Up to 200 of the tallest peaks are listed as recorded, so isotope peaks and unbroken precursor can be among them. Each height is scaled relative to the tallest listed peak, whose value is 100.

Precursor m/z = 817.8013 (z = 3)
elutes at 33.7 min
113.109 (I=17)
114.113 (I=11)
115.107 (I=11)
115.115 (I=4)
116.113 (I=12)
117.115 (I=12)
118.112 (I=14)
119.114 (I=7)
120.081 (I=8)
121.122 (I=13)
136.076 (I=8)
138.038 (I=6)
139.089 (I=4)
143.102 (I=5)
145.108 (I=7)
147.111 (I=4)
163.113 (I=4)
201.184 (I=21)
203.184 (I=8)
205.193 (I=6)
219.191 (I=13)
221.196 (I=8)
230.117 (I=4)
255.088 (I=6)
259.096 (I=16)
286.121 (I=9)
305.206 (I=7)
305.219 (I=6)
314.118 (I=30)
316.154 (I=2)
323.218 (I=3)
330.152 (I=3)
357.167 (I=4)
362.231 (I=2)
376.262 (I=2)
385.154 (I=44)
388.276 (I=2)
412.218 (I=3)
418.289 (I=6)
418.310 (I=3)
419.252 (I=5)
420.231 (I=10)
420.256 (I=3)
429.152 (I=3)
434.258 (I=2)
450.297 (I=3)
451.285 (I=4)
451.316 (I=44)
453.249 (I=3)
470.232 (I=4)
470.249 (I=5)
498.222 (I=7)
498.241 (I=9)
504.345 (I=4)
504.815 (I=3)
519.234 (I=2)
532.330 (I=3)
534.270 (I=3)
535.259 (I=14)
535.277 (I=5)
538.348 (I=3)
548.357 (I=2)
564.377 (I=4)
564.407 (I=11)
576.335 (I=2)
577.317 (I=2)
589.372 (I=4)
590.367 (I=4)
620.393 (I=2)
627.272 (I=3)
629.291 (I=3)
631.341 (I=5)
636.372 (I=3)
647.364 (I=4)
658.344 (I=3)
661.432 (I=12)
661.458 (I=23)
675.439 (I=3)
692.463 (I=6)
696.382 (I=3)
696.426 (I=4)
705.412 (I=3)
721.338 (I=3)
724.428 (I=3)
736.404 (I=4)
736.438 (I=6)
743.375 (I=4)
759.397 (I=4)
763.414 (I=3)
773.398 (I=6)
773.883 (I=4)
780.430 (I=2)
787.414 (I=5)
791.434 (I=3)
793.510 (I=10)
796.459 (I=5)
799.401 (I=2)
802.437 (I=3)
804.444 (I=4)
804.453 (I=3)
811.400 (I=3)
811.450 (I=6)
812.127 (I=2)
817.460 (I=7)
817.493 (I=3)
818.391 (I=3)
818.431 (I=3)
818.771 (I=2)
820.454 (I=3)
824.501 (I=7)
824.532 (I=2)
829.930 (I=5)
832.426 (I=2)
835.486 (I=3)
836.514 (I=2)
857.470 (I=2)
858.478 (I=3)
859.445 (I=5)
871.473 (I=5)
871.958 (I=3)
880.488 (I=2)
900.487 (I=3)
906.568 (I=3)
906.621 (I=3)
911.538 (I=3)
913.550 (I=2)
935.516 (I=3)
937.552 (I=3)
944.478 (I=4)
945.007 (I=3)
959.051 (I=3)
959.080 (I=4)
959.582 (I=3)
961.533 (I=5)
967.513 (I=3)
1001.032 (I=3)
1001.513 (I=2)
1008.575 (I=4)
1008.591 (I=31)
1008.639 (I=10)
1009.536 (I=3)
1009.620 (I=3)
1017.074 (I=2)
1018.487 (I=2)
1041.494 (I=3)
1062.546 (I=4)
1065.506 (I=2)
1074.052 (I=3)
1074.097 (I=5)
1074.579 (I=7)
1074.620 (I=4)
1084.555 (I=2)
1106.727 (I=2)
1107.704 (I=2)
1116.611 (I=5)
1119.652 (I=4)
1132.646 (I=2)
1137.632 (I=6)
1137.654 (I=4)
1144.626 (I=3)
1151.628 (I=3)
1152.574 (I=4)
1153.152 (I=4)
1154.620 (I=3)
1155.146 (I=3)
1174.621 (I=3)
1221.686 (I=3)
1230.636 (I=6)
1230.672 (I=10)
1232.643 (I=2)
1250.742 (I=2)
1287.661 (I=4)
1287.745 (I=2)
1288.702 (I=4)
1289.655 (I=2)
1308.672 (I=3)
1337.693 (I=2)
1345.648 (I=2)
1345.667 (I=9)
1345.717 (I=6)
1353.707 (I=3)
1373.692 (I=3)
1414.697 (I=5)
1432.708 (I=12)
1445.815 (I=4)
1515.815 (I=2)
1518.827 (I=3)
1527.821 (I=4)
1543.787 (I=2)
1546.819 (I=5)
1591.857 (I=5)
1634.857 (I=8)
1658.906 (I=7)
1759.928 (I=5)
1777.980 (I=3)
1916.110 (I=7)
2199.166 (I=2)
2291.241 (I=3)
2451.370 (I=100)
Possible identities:
  [iTRAQ8plex]-DDLRLPTDDSLLTQIK[iTRAQ8plex]: 0.99
Precursor error: -0.9 ppm
Share of listed intensity explained: 34%
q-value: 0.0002
Source protein: Eukaryotic translation initiation factor 5A (IF5A, J7LMM2)
Neutral mass: 2450.382 Da
Residues whose order the peaks leave open: L3-R4, L5-D8
Labelled peaks: 2451.370 p+, 451.316 y(1)+, 113.109 tag reporter, 535.259 b(2)+, 118.112 tag reporter, 121.122 tag reporter, 117.115 tag reporter, 116.113 tag reporter, 1432.708 b(10)+, 115.107 tag reporter, 114.113 tag reporter, 564.407 y(2)+, 793.510 y(4)+, 420.231 b(1)+, 1230.672 b(8)+, 1345.667 b(9)+, 1658.906 b(12)+, 119.114 tag reporter, 692.463 y(3)+, 773.398 b(11)++, 829.930 b(12)++, 871.473 b(13)-H2O++, 1759.928 b(13)+, 787.414 b(4)-NH3+, 1414.697 b(10)-H2O+, 944.478 b(14)++, 115.115 tag reporter, 1527.821 b(11)-H2O+, 959.080 y(14)++, 804.444 b(4)+, 900.487 b(5)-NH3+, 1001.032 b(15)++, 959.582 y(14)++ iso1, 675.439 y(3)-NH3+, 871.958 b(13)-NH3++, 812.127 p-NH3+++

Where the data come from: The specimen is from Arachis hypogaea. Recorded for this sample: run type: fraction series; material: shell; extract: high-pH reversed-phase peptide fraction; itraq channels: mixed treatment conditions. The enzyme used for digestion was trypsin. Instrument used: TripleTOF 5600.